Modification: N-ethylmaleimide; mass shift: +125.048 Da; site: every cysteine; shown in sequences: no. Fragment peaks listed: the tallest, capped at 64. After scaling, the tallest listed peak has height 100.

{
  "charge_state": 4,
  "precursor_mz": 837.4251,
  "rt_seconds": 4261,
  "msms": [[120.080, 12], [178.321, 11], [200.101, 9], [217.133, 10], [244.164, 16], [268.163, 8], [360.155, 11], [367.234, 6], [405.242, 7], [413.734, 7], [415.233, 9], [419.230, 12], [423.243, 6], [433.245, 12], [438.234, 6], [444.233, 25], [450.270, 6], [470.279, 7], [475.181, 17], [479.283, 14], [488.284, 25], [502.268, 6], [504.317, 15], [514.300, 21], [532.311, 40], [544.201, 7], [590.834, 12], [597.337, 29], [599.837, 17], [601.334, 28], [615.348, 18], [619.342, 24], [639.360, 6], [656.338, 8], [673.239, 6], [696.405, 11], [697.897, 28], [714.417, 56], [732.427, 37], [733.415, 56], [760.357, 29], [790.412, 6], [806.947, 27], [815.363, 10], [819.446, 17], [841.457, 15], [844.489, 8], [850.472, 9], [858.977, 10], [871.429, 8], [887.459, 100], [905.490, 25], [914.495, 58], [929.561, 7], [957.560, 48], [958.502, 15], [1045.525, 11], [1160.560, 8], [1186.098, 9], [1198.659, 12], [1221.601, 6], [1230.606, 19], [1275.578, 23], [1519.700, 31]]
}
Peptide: PAHRPLATIPGSPVAFSQPFDDSAPSSQPFPK [99%]
Mods: none
Calculated monoisotopic mass: 3345.6782 Da
Precursor mass error: -2.1 ppm
Matched intensity: 64%
Source protein: BY PROTMAP: gi|472583441|gb|EMS21074.1| putative glucose receptor Git3 [Rhodosporidium toruloides NP11] gi|647396801|emb|CDR39361.1| RHTO0S04e04324g1_1 [Rhodosporidium toruloides] (FGENESH: predicted gene_9.181, A0A0K3CGY3)
Taxon: Rhodotorula toruloides
Observed mass: 3345.671 Da
Annotated peaks:
244.164 y(2)
488.284 y(4)
790.412 y(7)
887.459 y(8)
444.233 y(8)^2+
958.502 y(9)
1045.525 y(10)
1160.560 y(11)
1275.578 y(12)
1519.700 y(14)
760.357 y(14)^2+
844.489 b(8)
957.560 b(9)
479.283 b(9)^2+
1198.659 b(12)
599.837 b(12)^2+
697.897 b(14)^2+
733.415 b(15)^2+
806.947 b(16)^2+
850.472 b(17)^2+
914.495 b(18)^2+
1230.606 b(24)^2+
413.734 b(8)-H2O^2+
470.279 b(9)-H2O^2+
590.834 b(12)-H2O^2+
639.360 b(13)-H2O^2+
841.457 b(17)-H2O^2+
905.490 b(18)-H2O^2+
1186.098 b(23)-H2O^2+
1221.601 b(24)-H2O^2+
929.561 a(9)
268.163 int IPG
360.155 int PFD
415.233 int PVAF
438.234 int PGSPV
475.181 int PFDD
502.268 int PVAFS
120.080 immonium F

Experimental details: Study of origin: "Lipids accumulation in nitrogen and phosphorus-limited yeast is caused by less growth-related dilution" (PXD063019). Species listed for the study: Yarrowia lipolytica and Rhodotorula toruloides. Recorded for this sample: strain: IFO0880; material: cells; method: label-free data-dependent acquisition, Orbitrap Fusion Lumos. Protein cleavage by trypsin. Fragmentation: HCD.